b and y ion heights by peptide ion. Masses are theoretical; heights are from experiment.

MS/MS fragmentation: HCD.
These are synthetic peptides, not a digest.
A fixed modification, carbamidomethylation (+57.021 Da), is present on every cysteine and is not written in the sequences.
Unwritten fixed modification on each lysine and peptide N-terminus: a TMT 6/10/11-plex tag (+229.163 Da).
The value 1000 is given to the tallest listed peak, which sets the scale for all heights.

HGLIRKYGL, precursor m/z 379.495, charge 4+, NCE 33
132.102 ... 100 = y1
184.118 ... 820 = b1++
189.123 ... 80 = y2
212.629 ... 90 = b2++
269.171 ... 40 = b3++
269.511 ... 30 = b5+++
325.713 ... 50 = b4++
367.229 ... 180 = b1
383.583 ... 30 = y8+++
388.597 ... 40 = b6+++
424.251 ... 330 = b2
433.276 ... 410 = y5++
442.952 ... 50 = b7+++
461.959 ... 320 = b8+++
489.819 ... 1000 = y6++
537.335 ... 110 = b3
546.361 ... 310 = y7++
574.871 ... 750 = y8++
709.445 ... 50 = y4

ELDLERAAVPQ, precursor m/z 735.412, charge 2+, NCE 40
147.076 ... 260 = y1
244.129 ... 1000 = y2
343.198 ... 40 = y3
359.213 ... 340 = b1
472.297 ... 110 = b2
493.279 ... 280 = b6++
528.798 ... 140 = b7++
564.317 ... 430 = b8++
587.324 ... 570 = b3
613.851 ... 180 = b9++
641.373 ... 130 = y6
662.377 ... 60 = b10++
700.408 ... 240 = b4
770.416 ... 30 = y7
829.450 ... 160 = b5
883.500 ... 340 = y8
998.527 ... 70 = y9
1056.589 ... 20 = b7
1111.611 ... 190 = y10
1127.626 ... 90 = b8
1226.694 ... 50 = b9

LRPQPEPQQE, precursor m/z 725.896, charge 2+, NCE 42
148.060 ... 120 = y1
276.119 ... 150 = y2
343.254 ... 170 = b1
411.263 ... 280 = b5++
475.785 ... 1000 = b6++
499.355 ... 280 = b2
501.230 ... 240 = y4
524.311 ... 480 = b7++
588.340 ... 550 = b8++
596.408 ... 110 = b3
652.370 ... 160 = b9++
724.467 ... 300 = b4
950.562 ... 630 = b6
1175.673 ... 110 = b8

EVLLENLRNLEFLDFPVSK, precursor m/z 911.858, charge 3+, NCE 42
330.218 ... 70 = y4++
359.213 ... 1000 = b1
376.276 ... 510 = y1
458.281 ... 610 = b2
463.308 ... 940 = y2
562.376 ... 180 = y3
571.365 ... 570 = b3
598.864 ... 110 = b8++
655.885 ... 70 = b9++
659.429 ... 780 = y4
684.449 ... 360 = b4
712.427 ... 60 = b10++
776.948 ... 240 = b11++
806.497 ... 460 = y5
813.492 ... 320 = b5
850.483 ... 140 = b12++
904.019 ... 10 = y13++
907.025 ... 70 = b13++
921.524 ... 110 = y6
927.535 ... 220 = b6
961.041 ... 30 = y14++
964.538 ... 590 = b14++
1025.562 ... 10 = y15++
1034.608 ... 40 = y7
1038.072 ... 60 = b15++
1040.619 ... 90 = b7
1086.599 ... 30 = b16++
1138.646 ... 20 = y17++
1181.677 ... 40 = y8
1188.180 ... 30 = y18++
1310.719 ... 20 = y9
1552.890 ... 20 = b11
1699.958 ... 20 = b12
1928.069 ... 20 = b14

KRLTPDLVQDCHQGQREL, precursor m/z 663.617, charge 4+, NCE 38
132.102 ... 90 = y1
294.218 ... 40 = b1++
372.268 ... 50 = b2++
390.585 ... 350 = b6+++
417.246 ... 30 = y3
428.280 ... 110 = b7+++
434.225 ... 190 = y7++
461.303 ... 40 = b8+++
479.334 ... 40 = b4++
503.989 ... 30 = b9+++
514.241 ... 190 = y8++
542.331 ... 150 = b10+++
545.304 ... 100 = y4
585.374 ... 1000 = b6++
587.428 ... 40 = b1
602.326 ... 640 = y5
641.361 ... 90 = b12+++
641.916 ... 430 = b7++
684.047 ... 60 = b13+++
691.450 ... 280 = b8++
730.384 ... 530 = y6
745.740 ... 40 = b15+++
755.479 ... 130 = b9++
812.993 ... 790 = b10++
867.443 ... 180 = y7
893.008 ... 100 = b11++
1027.474 ... 60 = y8
1142.501 ... 70 = y9
1270.559 ... 40 = y10

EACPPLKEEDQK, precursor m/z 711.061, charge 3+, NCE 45
359.213 ... 1000 = b1
376.276 ... 350 = y1
430.250 ... 670 = b2
504.334 ... 670 = y2
590.281 ... 970 = b3
617.856 ... 20 = y6++
619.361 ... 180 = y3
627.868 ... 40 = b7++
674.398 ... 30 = y7++
687.333 ... 130 = b4
692.389 ... 50 = b8++
722.924 ... 90 = y8++
748.404 ... 140 = y4
771.451 ... 110 = y9++
784.386 ... 50 = b5
814.424 ... 70 = b10++
877.446 ... 230 = y5
878.453 ... 50 = b11++
897.470 ... 90 = b6
1234.704 ... 40 = y6
1383.771 ... 30 = b8
1444.841 ... 40 = y8

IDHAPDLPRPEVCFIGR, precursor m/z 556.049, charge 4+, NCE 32
175.119 ... 30 = y1
232.140 ... 10 = y2
298.174 ... 1000 = b3++
333.692 ... 210 = b4++
343.254 ... 20 = b1
345.224 ... 20 = y3
439.732 ... 60 = b6++
458.281 ... 350 = b2
492.293 ... 30 = y4
519.273 ... 310 = y13+++
542.952 ... 10 = y14+++
595.340 ... 290 = b3
615.824 ... 280 = y10++
652.324 ... 30 = y5
666.377 ... 170 = b4
672.366 ... 440 = y11++
729.880 ... 230 = y12++
735.899 ... 10 = b11++
751.392 ... 20 = y6
778.406 ... 920 = y13++
813.925 ... 60 = y14++
977.487 ... 30 = y8